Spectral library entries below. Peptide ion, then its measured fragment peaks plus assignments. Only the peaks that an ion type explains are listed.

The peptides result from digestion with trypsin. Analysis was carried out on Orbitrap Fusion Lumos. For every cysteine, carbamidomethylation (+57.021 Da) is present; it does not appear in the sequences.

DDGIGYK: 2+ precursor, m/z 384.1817
129.102 4067 "y1-18",
130.086 3254 "y1-17",
136.075 5850 "immonium Y",
143.118 2142 "GI-28 internal",
147.113 7783 "y1",
171.113 833 "GI internal",
203.066 4592 "a2",
228.134 1708 "GIG internal",
231.060 4216 "b2",
310.174 2559 "y2",
367.197 10000 "y3",
480.281 1095 "y4",
537.302 3882 "y5"
ID confidence: 0.99

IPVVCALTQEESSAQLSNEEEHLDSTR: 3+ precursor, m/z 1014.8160
101.071 551 "immonium Q",
102.055 565 "immonium E",
169.133 1871 "PV-28 internal",
175.119 909 "y1",
183.148 1368 "a2",
197.128 2625 "PV internal",
211.144 2795 "b2",
230.113 615 "TQ internal",
232.074 667 "CA internal",
258.108 586 "QE internal",
276.166 452 "y2",
296.196 2502 "PVV internal",
310.212 1982 "b3",
331.144 947 "VCA internal",
345.159 1268 "CAL internal",
359.155 725 "TQE internal",
363.198 4597 "y3",
381.286 562 "a4",
409.280 1323 "b4",
444.227 533 "VCAL internal",
456.228 911 "PVVC internal",
478.225 2522 "y4",
488.199 462 "TQEE internal",
527.263 2065 "PVVCA internal",
591.308 1918 "y5",
612.351 551 "a6",
640.348 3428 "b6",
728.367 3469 "y6",
753.434 2258 "b7",
836.468 1109 "b8-18",
857.404 2037 "y7",
901.903 458 "y16^2",
964.524 480 "b9-18",
982.543 1136 "b9",
986.452 2327 "y8",
1097.483 544 "y9-18",
1111.583 1226 "b10",
1115.493 1771 "y9",
1229.539 2524 "y10",
1316.568 10000 "y11",
1429.651 5063 "y12",
1540.682 463 "y13-17",
1557.708 714 "y13",
2290.010 1105 "y20",
2403.080 798 "y21",
2474.114 668 "y22"
ID confidence: 0.99